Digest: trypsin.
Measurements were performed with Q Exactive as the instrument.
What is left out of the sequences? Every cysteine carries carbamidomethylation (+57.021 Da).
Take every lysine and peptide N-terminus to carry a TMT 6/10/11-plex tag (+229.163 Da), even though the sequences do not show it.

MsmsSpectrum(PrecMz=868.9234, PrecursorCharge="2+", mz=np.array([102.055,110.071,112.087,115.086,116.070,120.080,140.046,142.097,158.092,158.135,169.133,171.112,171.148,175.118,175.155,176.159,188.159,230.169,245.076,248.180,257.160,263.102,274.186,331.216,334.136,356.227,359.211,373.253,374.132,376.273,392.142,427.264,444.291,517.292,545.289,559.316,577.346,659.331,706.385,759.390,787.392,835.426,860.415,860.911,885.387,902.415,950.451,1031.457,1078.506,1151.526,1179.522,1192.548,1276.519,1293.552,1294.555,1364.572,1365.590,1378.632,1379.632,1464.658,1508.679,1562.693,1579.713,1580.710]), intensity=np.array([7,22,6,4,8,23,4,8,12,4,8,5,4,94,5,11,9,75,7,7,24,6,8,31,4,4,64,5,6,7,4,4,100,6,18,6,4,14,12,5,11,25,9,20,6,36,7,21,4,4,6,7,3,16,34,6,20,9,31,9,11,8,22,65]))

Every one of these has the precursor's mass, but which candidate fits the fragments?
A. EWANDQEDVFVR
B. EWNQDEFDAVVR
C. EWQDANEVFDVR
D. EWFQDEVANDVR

It is B, EWNQDEFDAVVR. The matched b and y ions number 6 for A, 18 for B, 6 for C and 6 for D.

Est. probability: 0.99
Peak assignments:
ion	m/z
Imm-E	102.055
Imm-R-NH3	112.087
Imm-F	120.080
y1-NH3	158.092
int AV	171.112
y1	175.118
tag ion	230.169
int DE	245.076
y2-NH3	257.160
int FD	263.102
y2	274.186
a1	331.216
int FDA	334.136
y3-NH3	356.227
b1	359.211
y3	373.253
int DEF-H2O	374.132
int DEF	392.142
y4-NH3	427.264
y4	444.291
a2	517.292
b2	545.289
y5	559.316
b3	659.331
y6	706.385
a4	759.390
b4	787.392
y7	835.426
parent-NH3++	860.415
b5-NH3	885.387
b5	902.415
y8	950.451
b6	1031.457
y9	1078.506
y10	1192.548
b8-NH3	1276.519
b8	1293.552
y11	1378.632